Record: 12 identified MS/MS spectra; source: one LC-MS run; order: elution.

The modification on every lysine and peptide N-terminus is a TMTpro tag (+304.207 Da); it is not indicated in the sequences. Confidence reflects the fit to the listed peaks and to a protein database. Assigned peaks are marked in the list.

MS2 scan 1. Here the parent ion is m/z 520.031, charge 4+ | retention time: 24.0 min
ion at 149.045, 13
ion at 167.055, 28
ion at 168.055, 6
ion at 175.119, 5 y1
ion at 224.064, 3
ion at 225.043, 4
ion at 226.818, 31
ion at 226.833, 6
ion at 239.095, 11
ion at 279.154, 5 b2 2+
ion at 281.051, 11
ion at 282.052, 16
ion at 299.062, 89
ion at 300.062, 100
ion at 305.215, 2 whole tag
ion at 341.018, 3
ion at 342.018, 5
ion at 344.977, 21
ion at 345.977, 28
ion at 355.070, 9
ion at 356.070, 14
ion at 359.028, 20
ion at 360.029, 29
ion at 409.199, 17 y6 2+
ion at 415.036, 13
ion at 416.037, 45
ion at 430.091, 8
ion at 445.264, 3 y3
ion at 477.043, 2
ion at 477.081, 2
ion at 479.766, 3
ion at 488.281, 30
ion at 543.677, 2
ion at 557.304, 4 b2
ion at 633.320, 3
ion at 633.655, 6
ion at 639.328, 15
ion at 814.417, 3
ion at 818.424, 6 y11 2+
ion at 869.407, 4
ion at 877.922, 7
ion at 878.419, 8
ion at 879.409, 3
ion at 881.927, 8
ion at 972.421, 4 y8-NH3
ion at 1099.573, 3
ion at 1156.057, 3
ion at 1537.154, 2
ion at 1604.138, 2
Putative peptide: HDVKGDNEENRR, high

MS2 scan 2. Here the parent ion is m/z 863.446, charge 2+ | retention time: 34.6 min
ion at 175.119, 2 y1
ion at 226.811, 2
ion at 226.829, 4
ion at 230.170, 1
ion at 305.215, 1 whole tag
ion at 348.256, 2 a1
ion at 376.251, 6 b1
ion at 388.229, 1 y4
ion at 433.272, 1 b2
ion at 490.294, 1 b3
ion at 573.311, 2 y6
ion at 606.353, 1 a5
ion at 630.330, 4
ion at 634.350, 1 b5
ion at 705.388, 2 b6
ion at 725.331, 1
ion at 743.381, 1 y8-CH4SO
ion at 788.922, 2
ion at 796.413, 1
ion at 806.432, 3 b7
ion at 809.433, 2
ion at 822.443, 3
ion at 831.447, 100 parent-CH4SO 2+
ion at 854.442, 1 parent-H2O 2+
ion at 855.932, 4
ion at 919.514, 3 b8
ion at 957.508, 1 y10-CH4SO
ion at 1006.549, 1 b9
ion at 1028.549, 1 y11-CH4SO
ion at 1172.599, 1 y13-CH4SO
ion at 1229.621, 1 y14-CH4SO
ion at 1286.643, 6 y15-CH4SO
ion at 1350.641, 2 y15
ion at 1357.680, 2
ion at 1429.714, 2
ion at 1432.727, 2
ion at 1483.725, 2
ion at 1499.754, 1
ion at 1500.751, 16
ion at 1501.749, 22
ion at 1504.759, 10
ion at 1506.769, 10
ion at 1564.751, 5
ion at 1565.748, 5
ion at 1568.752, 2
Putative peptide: AGGGSATLSM(ox)GQAAAR, high

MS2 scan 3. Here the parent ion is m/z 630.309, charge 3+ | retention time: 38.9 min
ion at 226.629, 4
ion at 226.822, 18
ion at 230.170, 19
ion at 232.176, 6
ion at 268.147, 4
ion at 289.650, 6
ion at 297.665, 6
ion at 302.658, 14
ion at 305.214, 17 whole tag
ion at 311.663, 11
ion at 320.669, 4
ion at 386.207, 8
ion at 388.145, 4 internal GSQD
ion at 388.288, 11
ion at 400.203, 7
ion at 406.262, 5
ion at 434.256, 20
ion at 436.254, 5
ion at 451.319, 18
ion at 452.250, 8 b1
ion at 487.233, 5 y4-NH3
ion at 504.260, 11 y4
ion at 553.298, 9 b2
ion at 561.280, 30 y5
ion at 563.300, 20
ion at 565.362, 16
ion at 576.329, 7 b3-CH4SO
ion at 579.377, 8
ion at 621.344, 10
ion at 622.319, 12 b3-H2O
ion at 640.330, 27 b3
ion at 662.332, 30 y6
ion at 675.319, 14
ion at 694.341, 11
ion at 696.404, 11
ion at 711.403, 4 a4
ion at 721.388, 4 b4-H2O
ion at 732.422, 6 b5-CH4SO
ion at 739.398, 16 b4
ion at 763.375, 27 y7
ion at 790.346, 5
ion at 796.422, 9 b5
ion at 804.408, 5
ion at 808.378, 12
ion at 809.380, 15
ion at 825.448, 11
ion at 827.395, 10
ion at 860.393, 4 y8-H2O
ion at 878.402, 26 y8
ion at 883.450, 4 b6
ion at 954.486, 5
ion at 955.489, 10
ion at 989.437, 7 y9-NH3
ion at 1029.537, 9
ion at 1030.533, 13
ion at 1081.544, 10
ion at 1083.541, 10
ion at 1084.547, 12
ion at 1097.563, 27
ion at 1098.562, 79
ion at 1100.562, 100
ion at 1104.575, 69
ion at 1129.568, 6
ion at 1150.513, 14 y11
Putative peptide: M(ox)TSVGSQDTTGPMTR, very high

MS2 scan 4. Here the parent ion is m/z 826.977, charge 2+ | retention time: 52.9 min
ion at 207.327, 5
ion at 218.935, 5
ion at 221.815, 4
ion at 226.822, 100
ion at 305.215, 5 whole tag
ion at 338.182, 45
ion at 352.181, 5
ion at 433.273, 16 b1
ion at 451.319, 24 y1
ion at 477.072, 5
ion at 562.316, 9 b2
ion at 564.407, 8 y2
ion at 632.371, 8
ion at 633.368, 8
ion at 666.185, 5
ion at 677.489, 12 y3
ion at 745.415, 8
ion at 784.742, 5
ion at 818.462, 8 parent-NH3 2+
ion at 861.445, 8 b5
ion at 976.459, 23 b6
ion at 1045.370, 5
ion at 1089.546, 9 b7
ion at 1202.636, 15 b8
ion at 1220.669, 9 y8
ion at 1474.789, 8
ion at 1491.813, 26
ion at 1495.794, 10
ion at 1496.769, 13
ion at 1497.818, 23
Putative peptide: QEANNDILK, very high

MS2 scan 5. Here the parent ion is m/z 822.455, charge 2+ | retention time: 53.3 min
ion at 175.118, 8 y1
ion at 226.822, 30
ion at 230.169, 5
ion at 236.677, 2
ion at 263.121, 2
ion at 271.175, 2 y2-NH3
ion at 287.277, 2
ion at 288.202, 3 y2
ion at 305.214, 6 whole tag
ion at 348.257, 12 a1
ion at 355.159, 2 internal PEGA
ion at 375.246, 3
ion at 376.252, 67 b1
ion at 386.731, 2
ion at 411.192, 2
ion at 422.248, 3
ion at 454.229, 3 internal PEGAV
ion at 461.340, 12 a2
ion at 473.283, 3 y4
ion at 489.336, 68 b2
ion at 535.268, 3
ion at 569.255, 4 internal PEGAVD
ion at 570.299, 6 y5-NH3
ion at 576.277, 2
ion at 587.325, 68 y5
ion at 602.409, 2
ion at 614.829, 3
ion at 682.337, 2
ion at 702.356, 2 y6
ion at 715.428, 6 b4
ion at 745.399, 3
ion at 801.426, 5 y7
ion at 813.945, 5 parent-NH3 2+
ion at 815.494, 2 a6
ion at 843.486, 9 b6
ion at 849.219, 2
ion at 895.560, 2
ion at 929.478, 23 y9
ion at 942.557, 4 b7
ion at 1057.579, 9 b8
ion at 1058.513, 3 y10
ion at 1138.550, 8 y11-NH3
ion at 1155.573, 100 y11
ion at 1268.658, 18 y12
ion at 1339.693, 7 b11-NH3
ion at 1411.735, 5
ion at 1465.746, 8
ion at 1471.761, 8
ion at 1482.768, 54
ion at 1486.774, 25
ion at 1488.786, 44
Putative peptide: AIPEGAVDNGQLR, very high

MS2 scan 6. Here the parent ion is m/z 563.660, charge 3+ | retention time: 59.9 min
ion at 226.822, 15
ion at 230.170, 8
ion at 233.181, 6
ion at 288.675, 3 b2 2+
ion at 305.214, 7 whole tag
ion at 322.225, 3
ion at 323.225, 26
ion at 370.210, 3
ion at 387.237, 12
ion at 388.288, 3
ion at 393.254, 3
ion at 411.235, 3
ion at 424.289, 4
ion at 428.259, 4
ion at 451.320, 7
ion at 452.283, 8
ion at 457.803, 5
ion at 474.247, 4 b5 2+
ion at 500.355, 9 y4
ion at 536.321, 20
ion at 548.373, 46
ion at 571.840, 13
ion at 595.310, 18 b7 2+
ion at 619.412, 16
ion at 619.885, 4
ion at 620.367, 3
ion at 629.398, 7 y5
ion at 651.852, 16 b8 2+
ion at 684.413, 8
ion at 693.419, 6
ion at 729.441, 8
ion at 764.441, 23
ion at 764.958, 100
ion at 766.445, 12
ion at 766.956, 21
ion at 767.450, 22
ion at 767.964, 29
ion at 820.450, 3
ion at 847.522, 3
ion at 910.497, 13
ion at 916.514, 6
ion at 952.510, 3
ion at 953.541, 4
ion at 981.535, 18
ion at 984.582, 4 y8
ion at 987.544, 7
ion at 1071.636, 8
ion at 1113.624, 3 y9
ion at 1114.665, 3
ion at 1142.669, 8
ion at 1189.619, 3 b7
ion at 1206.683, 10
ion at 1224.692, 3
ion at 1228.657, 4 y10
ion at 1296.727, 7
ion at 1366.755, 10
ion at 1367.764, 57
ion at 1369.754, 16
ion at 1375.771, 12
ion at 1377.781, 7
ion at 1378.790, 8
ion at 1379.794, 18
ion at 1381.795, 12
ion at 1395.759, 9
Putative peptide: RDEQNLELVLR, high

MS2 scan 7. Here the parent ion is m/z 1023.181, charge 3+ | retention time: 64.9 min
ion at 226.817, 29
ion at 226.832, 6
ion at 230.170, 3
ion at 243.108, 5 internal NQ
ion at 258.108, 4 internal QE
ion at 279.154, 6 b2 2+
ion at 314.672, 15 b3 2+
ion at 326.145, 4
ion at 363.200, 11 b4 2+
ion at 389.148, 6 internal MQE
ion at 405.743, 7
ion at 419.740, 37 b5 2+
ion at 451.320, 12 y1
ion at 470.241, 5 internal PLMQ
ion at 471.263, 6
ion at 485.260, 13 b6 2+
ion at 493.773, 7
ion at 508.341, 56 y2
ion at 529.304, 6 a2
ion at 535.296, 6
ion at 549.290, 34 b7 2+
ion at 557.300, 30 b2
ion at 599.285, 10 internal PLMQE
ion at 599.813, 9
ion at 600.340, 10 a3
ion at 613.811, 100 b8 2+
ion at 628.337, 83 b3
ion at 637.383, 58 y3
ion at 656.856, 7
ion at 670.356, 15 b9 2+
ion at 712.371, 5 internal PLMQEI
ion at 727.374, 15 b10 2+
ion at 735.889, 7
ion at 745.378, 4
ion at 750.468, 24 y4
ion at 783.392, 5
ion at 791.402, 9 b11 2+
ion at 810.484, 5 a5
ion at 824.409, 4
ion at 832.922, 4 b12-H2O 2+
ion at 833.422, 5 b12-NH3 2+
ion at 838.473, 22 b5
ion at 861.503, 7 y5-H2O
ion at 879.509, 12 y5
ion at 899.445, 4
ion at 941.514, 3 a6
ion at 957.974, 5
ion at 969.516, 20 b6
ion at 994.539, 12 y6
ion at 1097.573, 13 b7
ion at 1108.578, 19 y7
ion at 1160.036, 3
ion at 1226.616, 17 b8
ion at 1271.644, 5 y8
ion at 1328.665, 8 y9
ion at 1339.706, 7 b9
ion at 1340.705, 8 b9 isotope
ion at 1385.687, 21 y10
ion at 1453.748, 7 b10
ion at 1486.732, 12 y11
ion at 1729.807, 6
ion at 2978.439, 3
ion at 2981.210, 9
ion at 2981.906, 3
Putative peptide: DHAPLMQEINQTGGYNDEIEGK, very high

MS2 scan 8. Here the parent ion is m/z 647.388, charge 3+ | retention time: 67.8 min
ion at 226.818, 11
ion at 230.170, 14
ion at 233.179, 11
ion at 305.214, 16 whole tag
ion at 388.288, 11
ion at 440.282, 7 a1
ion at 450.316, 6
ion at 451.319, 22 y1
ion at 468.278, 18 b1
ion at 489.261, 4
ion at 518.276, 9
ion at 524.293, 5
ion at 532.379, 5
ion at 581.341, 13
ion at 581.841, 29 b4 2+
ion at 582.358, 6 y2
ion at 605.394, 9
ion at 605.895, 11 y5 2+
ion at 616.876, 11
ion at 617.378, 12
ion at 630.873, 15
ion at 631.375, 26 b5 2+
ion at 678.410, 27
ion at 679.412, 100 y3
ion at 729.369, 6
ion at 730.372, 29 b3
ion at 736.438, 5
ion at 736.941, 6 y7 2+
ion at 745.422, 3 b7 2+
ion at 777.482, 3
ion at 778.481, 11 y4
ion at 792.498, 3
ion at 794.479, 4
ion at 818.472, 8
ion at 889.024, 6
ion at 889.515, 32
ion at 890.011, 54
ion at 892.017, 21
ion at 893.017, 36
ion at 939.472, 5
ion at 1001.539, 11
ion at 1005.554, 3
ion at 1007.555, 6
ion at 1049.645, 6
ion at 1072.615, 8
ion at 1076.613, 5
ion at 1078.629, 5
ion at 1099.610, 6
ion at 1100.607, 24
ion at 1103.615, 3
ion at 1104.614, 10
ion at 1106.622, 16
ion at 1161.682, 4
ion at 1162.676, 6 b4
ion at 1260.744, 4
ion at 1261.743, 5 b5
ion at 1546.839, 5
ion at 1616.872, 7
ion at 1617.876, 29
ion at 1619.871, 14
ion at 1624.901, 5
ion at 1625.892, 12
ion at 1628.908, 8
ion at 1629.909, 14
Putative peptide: YFDKVPMK, very high

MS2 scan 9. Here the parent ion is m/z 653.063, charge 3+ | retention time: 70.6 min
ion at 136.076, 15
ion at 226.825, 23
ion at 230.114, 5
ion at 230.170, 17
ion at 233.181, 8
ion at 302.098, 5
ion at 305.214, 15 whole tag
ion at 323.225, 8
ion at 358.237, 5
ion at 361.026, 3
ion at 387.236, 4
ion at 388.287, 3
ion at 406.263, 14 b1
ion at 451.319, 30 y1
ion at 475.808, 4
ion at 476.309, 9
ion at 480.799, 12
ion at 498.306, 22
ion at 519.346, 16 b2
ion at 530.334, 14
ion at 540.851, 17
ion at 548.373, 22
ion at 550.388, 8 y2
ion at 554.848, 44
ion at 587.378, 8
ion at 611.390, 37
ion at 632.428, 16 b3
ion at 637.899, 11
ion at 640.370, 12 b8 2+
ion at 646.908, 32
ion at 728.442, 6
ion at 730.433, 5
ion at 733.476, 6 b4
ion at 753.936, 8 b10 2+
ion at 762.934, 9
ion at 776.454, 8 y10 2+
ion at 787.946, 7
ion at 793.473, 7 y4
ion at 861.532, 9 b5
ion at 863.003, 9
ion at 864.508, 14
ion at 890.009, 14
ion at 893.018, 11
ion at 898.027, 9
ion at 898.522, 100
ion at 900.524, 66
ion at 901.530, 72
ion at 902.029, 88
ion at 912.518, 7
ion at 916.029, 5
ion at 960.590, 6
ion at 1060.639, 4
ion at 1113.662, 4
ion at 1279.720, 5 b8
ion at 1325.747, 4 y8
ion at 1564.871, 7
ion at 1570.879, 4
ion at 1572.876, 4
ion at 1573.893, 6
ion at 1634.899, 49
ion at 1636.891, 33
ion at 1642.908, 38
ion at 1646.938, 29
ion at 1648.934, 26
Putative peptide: TLLTQFRDQVK, high

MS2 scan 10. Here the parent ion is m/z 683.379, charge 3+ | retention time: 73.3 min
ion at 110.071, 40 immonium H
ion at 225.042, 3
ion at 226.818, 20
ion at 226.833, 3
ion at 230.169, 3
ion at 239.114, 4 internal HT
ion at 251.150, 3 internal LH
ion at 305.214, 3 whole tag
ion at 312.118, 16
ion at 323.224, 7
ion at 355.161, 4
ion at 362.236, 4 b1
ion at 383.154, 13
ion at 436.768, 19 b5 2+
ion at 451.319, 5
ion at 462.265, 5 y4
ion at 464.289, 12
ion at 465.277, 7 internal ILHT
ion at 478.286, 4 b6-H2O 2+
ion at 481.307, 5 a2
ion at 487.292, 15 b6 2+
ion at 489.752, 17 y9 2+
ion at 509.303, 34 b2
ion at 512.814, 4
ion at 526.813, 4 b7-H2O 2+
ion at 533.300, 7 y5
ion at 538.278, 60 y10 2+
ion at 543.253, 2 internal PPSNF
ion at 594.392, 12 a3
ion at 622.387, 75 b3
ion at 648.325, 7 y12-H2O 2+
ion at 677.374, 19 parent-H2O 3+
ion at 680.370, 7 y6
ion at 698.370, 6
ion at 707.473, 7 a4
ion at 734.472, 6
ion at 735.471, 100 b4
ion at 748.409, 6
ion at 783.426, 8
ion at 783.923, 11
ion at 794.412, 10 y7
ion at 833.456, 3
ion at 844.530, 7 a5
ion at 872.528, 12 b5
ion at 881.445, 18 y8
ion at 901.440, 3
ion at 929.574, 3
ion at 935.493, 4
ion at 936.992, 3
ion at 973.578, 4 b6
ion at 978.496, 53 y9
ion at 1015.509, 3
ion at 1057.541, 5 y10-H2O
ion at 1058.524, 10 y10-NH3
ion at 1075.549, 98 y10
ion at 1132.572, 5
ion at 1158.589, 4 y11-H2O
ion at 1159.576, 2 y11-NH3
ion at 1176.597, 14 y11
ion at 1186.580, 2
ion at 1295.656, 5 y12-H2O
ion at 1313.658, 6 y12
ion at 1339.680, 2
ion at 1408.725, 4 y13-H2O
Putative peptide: GFILHTPPSNFASSIR, very high

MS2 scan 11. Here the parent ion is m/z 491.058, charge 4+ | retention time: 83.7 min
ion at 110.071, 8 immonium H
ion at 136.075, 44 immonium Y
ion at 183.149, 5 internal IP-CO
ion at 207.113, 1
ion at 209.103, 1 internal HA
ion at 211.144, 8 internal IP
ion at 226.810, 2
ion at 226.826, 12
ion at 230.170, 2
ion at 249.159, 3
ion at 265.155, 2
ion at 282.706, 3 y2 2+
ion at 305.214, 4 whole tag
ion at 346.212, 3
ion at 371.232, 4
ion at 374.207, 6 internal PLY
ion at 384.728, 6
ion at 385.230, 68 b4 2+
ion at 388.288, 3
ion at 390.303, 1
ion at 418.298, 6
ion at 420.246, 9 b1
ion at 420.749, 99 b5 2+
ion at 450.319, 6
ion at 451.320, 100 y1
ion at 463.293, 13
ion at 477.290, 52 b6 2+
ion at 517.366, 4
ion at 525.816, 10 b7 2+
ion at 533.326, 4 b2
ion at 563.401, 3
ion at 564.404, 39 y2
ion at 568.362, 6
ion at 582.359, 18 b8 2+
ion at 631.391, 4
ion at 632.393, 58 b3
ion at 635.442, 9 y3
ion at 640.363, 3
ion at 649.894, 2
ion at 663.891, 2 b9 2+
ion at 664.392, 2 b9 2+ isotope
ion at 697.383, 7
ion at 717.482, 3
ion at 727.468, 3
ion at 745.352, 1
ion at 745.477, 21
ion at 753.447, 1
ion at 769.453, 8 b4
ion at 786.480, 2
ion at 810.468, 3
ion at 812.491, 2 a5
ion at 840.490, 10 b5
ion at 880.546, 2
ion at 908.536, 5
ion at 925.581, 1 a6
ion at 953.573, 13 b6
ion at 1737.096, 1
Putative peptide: DLVHAIPLYAIK, very high

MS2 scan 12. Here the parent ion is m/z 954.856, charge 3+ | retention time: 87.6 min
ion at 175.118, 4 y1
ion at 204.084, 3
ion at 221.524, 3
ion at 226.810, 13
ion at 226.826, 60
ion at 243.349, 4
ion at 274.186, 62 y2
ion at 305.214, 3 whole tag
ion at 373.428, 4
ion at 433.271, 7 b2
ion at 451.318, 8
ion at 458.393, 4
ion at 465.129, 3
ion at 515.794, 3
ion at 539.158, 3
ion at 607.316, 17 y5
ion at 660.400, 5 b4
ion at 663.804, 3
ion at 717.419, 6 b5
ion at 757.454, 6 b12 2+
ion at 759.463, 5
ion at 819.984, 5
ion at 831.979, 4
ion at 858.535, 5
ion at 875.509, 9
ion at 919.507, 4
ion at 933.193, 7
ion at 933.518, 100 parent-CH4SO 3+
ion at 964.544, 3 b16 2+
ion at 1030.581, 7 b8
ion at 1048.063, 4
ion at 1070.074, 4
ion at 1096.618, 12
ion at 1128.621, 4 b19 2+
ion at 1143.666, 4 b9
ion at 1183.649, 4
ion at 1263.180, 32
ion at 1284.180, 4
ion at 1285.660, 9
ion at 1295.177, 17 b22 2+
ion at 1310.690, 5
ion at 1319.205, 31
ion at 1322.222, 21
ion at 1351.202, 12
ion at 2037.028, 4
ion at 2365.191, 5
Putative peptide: GAVQGIAELITRPGLM(ox)NVDFADVR, high

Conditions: Digestion enzyme: trypsin. Instrument of acquisition: Orbitrap Fusion Lumos.